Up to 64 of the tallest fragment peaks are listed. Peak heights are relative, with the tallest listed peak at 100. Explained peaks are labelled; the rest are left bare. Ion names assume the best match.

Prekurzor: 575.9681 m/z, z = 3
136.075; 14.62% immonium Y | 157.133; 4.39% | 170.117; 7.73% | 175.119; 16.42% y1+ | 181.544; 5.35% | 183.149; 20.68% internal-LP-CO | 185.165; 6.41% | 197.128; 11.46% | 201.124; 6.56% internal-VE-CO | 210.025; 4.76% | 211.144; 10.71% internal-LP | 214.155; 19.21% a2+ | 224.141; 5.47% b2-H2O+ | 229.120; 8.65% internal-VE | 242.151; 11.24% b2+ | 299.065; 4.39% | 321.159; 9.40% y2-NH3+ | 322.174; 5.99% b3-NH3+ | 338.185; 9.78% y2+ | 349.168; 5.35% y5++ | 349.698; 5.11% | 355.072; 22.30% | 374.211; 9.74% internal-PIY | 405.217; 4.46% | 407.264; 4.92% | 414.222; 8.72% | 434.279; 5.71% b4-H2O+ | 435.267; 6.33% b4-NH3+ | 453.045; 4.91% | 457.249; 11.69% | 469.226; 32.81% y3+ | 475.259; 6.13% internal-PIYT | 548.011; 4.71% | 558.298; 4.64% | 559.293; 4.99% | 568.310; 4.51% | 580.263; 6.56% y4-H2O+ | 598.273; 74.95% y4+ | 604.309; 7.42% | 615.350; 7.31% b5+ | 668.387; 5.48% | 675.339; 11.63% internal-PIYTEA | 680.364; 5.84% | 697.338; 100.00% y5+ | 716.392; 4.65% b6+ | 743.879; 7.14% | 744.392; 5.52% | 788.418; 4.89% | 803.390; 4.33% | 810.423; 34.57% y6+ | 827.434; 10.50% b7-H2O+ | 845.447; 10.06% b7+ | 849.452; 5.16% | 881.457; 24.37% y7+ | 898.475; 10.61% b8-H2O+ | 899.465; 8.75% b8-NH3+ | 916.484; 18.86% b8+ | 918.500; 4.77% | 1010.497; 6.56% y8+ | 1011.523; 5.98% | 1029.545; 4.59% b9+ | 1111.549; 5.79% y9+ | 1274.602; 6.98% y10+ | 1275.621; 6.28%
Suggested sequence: QLPIYTEAIVEMYR (near certain)
Modified residues: none
Monoisotopic mass: 1724.8807 Da
Precursor mass error: +1.0 ppm
Protein's organism: Homo sapiens
Order taken from the database: Q1-L2, P3-I4

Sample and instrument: The biological source of the sample is Homo sapiens. Proteolysis was carried out with trypsin. How were the spectra acquired? On Orbitrap Eclipse, using HCD.